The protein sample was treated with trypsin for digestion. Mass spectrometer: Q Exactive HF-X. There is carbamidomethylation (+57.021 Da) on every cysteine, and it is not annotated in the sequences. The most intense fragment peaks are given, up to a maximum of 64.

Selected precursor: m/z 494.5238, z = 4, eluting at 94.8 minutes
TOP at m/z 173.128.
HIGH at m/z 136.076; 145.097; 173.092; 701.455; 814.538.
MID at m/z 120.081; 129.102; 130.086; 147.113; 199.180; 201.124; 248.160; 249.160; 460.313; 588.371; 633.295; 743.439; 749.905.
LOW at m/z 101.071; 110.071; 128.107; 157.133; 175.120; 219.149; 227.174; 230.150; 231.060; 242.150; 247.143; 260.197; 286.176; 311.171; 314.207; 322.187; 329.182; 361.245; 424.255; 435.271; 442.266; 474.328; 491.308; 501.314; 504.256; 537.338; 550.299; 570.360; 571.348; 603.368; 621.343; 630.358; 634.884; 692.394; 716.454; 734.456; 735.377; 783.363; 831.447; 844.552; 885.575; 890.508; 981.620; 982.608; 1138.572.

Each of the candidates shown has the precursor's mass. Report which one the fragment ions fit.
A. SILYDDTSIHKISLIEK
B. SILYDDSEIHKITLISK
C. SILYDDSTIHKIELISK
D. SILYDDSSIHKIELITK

Best fit: D

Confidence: 0.99
Assigned peaks:
173.13  a2
136.08  Y immonium
248.16  y2
201.12  b2
147.11  y1
199.18  internal-IL-28
129.10  y1-18
130.09  y1-17
749.91  y13(2+)
110.07  H immonium
491.31  y8(2+)
844.55  y7
831.45  y14(2+)
230.15  y2-18
692.39  y12(2+)
716.45  y6
227.17  internal-IL
634.88  y11(2+)
361.25  y3
603.37  y5
474.33  y4
314.21  b3
231.06  internal-DD
Probable second peptide in the scan: ARFEELNADLFR [z=3] - y1 175.12, y2 322.19, y3 435.27, b4 504.26, y4 550.30, b5 633.30, y6 735.38